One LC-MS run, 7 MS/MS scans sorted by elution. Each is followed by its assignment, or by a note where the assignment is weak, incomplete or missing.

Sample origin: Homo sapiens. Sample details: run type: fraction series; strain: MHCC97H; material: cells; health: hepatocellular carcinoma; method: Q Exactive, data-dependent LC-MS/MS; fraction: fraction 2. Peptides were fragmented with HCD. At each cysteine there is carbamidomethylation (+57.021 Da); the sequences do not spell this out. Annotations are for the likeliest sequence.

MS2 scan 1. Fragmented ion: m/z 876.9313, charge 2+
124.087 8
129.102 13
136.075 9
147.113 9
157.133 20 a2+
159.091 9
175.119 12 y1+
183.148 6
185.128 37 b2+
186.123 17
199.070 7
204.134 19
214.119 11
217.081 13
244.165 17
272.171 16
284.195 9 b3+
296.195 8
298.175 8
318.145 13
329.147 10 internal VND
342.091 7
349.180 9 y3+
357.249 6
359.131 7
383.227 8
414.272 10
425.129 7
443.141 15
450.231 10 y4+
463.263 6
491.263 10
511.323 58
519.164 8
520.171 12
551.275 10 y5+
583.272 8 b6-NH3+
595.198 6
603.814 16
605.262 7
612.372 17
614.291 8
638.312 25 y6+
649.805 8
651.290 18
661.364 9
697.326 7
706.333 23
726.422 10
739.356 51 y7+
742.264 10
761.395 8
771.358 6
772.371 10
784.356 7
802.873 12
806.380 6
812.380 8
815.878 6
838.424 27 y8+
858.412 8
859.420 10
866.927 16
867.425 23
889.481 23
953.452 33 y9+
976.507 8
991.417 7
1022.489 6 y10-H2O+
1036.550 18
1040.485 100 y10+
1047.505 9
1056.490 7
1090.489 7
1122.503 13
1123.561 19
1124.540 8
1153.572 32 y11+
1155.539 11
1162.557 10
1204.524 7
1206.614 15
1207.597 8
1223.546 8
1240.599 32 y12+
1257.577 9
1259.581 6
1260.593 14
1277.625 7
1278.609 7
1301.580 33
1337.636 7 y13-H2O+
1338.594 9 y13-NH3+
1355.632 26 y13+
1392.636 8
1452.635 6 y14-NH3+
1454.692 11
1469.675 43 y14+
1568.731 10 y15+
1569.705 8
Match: ALVNDSLSDVTSTTSSR (99%)

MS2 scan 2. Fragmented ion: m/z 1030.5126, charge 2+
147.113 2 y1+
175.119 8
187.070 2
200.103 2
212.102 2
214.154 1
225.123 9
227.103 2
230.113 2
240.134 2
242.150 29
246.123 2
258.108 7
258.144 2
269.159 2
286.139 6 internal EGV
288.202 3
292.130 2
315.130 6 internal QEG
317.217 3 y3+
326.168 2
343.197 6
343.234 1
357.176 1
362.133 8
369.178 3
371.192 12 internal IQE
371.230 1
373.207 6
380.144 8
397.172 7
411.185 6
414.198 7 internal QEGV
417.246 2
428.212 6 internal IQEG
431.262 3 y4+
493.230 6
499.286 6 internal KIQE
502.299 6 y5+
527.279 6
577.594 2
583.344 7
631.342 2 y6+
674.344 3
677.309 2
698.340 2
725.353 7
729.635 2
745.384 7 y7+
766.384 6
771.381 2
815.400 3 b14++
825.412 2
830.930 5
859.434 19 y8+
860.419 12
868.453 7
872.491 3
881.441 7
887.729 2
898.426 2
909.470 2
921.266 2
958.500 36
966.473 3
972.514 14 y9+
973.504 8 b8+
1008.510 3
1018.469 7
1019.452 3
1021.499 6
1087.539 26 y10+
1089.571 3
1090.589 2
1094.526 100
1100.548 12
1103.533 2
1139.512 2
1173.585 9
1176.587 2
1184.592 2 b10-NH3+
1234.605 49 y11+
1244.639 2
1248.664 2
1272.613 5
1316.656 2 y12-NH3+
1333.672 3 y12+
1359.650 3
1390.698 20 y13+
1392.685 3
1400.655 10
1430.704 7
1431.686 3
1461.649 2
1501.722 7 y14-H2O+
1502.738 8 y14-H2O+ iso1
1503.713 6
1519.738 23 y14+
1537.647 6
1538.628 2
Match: (+42.01)-EKIQEGVFDINNEANGIK (80%)

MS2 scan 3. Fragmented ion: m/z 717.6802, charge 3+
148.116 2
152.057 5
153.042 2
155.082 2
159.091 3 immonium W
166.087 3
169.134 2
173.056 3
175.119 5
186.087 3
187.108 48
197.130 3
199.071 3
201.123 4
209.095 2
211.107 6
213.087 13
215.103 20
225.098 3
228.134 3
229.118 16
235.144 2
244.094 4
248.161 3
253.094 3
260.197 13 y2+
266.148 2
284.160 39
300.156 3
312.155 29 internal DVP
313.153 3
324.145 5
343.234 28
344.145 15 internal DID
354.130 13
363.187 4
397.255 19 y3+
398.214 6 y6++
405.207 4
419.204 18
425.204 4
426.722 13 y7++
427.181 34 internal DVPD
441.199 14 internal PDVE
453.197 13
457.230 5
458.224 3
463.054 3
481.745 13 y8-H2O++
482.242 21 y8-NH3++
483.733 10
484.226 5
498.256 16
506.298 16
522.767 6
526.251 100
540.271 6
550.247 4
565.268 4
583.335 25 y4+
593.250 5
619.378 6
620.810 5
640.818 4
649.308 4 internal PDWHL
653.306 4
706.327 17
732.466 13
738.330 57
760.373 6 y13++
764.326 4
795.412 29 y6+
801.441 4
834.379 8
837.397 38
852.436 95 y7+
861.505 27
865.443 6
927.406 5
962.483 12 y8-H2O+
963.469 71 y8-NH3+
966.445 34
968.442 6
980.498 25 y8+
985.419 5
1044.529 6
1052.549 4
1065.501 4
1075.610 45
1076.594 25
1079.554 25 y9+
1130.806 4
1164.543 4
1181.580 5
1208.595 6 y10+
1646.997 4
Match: (+42.01)-M(+15.99)DIDVPDVEVQGPDWHLK (90%)

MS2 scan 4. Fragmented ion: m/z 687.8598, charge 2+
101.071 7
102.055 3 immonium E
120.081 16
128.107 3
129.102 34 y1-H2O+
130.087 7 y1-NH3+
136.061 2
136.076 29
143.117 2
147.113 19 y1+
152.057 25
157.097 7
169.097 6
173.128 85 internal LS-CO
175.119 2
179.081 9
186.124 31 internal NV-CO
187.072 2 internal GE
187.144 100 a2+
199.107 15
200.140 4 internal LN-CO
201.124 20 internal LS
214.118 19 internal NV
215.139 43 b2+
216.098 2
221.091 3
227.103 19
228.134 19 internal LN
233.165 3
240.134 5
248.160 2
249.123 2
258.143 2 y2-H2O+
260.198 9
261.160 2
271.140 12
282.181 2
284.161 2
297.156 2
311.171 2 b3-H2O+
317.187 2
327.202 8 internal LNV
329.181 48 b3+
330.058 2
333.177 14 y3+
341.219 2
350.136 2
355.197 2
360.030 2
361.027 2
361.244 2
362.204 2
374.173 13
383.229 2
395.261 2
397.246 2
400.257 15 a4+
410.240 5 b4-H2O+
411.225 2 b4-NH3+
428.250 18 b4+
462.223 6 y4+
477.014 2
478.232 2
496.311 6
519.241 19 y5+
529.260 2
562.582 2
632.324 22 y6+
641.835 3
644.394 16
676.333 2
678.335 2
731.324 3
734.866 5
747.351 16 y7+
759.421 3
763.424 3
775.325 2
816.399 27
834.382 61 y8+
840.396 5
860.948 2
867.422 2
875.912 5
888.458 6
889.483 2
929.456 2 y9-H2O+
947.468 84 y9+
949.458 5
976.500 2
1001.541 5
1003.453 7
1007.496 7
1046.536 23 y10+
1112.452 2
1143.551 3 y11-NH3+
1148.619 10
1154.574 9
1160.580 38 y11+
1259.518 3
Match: TLNVLSDLGEGEK (99%)

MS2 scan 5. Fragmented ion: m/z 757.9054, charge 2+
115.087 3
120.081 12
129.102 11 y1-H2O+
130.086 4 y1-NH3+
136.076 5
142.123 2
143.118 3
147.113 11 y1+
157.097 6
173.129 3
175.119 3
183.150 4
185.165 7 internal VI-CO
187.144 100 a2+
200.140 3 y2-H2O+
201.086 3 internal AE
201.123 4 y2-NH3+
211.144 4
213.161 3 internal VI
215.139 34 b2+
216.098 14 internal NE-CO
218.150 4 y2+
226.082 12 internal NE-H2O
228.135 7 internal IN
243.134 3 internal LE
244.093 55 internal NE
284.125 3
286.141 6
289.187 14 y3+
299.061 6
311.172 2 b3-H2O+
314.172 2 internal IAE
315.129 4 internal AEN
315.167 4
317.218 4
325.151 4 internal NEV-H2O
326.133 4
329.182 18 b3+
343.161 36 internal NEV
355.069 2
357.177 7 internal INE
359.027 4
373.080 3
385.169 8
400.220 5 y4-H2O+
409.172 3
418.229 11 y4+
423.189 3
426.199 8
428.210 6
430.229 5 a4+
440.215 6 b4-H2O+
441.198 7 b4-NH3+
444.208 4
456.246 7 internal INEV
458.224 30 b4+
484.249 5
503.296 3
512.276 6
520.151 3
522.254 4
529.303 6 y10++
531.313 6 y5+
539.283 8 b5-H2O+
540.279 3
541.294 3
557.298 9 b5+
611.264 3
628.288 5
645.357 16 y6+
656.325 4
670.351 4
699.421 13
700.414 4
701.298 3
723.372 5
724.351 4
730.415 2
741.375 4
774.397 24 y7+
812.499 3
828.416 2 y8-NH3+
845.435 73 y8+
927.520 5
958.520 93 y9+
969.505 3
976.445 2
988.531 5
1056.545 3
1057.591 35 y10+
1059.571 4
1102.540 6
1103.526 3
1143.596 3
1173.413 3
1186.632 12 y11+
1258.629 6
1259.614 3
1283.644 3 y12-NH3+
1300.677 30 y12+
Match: TINEVIAENLEAAK (99%)

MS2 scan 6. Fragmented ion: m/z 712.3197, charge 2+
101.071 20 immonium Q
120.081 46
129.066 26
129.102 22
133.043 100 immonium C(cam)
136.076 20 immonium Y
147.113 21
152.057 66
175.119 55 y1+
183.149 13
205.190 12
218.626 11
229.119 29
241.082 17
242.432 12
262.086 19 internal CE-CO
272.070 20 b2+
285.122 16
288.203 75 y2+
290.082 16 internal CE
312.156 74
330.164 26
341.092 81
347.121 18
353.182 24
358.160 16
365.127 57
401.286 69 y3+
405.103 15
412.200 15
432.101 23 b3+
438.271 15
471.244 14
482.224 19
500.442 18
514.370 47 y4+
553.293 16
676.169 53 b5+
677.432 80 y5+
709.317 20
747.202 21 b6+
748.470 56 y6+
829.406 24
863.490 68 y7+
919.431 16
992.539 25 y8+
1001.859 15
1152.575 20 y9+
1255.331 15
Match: (-17.03)-QCCEDAYLILR (99%)

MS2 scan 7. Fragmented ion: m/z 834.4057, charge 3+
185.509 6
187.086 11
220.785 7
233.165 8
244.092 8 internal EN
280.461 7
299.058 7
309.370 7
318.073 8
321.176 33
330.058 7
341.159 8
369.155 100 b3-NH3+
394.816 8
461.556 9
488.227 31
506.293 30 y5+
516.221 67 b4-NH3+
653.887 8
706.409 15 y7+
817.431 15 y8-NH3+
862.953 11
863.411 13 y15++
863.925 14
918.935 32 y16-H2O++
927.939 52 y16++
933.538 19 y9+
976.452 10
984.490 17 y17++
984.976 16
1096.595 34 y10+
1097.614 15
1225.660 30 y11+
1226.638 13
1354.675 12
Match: QAWFIENEEQEYVQTVKSSKG picked at isotope +1 (90%)